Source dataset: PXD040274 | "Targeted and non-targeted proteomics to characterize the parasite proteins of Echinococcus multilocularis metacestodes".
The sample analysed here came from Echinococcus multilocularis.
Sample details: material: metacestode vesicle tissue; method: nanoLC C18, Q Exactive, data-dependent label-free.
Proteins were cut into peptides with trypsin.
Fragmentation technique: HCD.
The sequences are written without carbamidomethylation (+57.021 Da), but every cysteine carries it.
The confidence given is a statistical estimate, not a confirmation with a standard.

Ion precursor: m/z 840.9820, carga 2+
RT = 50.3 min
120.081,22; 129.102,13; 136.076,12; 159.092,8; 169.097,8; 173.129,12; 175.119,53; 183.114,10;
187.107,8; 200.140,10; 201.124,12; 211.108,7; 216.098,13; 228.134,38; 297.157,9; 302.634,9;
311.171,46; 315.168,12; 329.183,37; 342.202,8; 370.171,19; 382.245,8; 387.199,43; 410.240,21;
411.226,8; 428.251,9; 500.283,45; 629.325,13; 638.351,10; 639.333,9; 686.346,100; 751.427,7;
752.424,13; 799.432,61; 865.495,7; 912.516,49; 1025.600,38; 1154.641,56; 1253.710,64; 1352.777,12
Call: LNTVVELLLGELPDR, near certain, 99%
Calculated monoisotopic mass: 1679.9458 Da | Backbone bonds with an ion: 12 of 14 | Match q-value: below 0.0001 | Order taken from the database: L1-N2, P13-D14
Identified fragments: 173.13 (internal-TV-CO) | 175.12 (y(1)) | 183.11 (internal-TV-H2O) | 200.14 (a(2)) | 201.12 (internal-TV) | 211.11 (b(2)-NH3) | 216.10 (internal-NT) | 228.13 (b(2)) | 297.16 (internal-NTV-H2O) | 311.17 (b(3)-H2O) | 315.17 (internal-NTV) | 329.18 (b(3)) | 342.20 (internal-VEL) | 370.17 (y(3)-NH3) | 387.20 (y(3)) | 410.24 (b(4)-H2O) | 411.23 (b(4)-NH3) | 428.25 (b(4)) | 500.28 (y(4)) | 629.33 (y(5)) | 638.35 (b(6)-H2O) | 639.33 (b(6)-NH3) | 686.35 (y(6)) | 752.42 (b(7)-NH3) | 799.43 (y(7)) | 912.52 (y(8)) | 1025.60 (y(9)) | 1154.64 (y(10)) | 1253.71 (y(11)) | 1352.78 (y(12))